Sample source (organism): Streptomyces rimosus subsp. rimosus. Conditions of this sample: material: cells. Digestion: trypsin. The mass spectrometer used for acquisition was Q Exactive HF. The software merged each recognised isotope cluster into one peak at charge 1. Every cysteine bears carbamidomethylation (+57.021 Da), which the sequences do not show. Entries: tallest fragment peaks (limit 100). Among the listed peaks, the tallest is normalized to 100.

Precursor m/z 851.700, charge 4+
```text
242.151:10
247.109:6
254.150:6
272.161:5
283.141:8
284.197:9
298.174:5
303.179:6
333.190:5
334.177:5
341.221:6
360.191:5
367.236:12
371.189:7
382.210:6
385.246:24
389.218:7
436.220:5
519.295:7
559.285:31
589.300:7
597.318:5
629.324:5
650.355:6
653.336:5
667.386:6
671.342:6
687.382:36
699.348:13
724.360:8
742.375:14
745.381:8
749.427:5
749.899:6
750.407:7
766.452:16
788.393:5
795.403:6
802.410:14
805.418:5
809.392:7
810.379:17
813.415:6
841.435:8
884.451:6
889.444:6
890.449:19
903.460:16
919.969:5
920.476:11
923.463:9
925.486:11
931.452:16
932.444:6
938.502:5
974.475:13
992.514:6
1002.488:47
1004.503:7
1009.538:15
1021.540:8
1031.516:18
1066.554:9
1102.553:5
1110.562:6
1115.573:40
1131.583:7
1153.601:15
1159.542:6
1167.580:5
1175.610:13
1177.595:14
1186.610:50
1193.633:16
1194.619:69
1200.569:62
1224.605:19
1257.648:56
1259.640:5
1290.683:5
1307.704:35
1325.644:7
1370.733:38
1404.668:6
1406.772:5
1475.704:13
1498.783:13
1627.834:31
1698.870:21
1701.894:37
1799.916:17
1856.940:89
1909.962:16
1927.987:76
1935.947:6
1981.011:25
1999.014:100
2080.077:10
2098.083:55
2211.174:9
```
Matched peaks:
m/z 333.190: y3+
m/z 559.285: y5+
m/z 687.382: y6+
m/z 802.410: y7+
m/z 931.452: y8+
m/z 1002.488: y9+
m/z 1115.573: y10+
m/z 1186.610: y11+
m/z 1257.648: y12+
m/z 629.324: y12++
m/z 1370.733: y13+
m/z 1498.783: y14+
m/z 749.899: y14++
m/z 1627.834: y15+
m/z 1698.870: y16+
m/z 1799.916: y17+
m/z 1856.940: y18+
m/z 1927.987: y19+
m/z 1999.014: y20+
m/z 2098.083: y21+
m/z 2211.174: y22+
m/z 284.197: b3+
m/z 385.246: b4+
m/z 667.386: b7+
m/z 766.452: b8+
m/z 1193.633: b13+
m/z 805.418: y15-H2O++
m/z 919.969: y18-H2O++
m/z 1909.962: y19-H2O+
m/z 1981.011: y20-H2O+
m/z 2080.077: y21-H2O+
m/z 367.236: b4-H2O+
m/z 650.355: b7-NH3+
m/z 749.427: b8-NH3+
m/z 242.151: int. QI
m/z 254.150: int. GLT-H2O
m/z 272.161: int. GLT
m/z 283.141: int. PAN
m/z 341.221: int. QIV
m/z 382.210: int. PANV
m/z 750.407: y14++ M+1
m/z 920.476: y18-H2O++ M+1
First choice: LGLTPANVNGAGQIVAAGTAEQLAALAEDKPEGTR
Estimated probability: 0.99
PTMs: none
Intensity explained: 59%
Backbone bonds with an ion: 23 of 34
Observed mass: 3402.771 Da
Order taken from the database: L1-L3, P5-N7, N9-Q13, P31-E32, G33-R35